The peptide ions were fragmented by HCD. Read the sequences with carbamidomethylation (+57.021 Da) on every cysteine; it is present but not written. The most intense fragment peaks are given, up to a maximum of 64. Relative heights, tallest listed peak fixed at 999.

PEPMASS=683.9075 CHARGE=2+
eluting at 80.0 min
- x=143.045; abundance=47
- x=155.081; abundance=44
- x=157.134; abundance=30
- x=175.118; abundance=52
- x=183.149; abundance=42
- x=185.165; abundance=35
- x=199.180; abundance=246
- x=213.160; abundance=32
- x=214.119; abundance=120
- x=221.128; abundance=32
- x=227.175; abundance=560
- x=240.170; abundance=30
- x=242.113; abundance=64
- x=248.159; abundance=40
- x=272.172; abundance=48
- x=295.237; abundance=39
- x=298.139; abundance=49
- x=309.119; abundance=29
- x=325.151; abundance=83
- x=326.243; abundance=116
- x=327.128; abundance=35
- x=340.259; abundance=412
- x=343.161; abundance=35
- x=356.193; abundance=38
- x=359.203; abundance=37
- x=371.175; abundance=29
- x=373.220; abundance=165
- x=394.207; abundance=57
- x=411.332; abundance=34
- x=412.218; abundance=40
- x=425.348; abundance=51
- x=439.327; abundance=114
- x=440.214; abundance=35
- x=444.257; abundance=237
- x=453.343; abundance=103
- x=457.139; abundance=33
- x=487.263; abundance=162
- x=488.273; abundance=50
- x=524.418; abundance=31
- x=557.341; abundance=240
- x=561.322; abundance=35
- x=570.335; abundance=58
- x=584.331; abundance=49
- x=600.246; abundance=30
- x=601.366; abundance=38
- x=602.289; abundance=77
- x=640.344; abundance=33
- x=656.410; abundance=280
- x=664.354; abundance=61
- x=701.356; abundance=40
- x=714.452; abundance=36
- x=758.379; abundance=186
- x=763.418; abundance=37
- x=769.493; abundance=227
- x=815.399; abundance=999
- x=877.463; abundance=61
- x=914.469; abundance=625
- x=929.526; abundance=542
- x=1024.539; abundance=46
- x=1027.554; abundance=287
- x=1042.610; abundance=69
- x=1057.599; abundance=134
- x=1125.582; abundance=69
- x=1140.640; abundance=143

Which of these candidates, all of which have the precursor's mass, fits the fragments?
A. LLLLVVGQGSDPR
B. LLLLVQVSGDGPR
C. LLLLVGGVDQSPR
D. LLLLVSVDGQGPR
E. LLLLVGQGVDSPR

C, peptide LLLLVGGVDQSPR.

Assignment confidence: firm, 99%
Peak identities:
- 175.118: y1
- 185.165: internal LV-CO
- 199.180: a2
- 213.160: internal LV
- 214.119: internal VGG
- 227.175: b2
- 272.172: y2
- 326.243: internal LLV
- 340.259: b3
- 343.161: internal VDQ
- 359.203: y3
- 371.175: y7-NH3 2+
- 425.348: a4
- 439.327: internal LLLV
- 453.343: b4
- 487.263: y4
- 602.289: y5
- 701.356: y6
- 758.379: y7
- 815.399: y8
- 914.469: y9
- 1027.554: y10
- 1140.640: y11